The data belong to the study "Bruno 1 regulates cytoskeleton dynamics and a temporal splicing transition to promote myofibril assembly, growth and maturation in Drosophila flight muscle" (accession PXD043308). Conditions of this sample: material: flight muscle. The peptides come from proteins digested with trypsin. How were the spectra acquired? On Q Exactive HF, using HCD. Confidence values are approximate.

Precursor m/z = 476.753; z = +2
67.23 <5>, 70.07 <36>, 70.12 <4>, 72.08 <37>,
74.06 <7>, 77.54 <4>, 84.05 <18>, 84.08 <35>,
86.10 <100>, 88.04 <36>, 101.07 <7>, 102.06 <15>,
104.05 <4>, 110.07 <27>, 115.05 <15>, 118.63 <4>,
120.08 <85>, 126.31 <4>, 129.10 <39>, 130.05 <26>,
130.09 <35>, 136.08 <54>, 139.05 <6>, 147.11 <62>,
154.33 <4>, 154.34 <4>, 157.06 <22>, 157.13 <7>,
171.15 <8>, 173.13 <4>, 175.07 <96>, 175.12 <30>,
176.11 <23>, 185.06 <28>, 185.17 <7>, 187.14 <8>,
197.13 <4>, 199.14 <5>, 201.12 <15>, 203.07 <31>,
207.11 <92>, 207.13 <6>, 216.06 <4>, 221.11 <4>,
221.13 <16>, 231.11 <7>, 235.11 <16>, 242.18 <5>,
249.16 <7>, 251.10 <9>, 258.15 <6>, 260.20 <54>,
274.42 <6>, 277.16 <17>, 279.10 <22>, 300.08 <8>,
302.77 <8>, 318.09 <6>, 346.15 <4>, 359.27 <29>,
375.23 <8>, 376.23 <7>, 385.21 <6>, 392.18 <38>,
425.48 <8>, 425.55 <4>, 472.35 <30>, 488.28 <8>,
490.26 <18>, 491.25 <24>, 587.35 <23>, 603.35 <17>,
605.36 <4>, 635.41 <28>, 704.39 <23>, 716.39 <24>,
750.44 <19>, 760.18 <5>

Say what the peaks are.
147.11 -> y1 +K, 260.20 -> y2 +L, 359.27 -> y3 +V, 472.35 -> y4 +I, 635.41 -> y5 +Y, 750.44 -> y6 +D, 203.07 -> b2 +DS, 318.09 -> b3 +D, 129.10 -> y1-H2O, 130.09 -> y1-NH3, 242.18 -> y2-H2O, 185.06 -> b2-H2O, 300.08 -> b3-H2O, 88.04 -> a1, 175.07 -> a2, 249.16 -> internal YI-CO, 251.10 -> internal DY-CO, 277.16 -> internal YI, 279.10 -> internal DY, 376.23 -> internal YIV, 392.18 -> internal DYI, 491.25 -> internal DYIV, 72.08 -> immonium V, 84.08 -> immonium K-NH3, 86.10 -> immonium L/I, 136.08 -> immonium Y

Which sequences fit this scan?
- DSDYIVLK (secure, 99%)

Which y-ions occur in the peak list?
y1, y2, y3, y4, y5 and y6.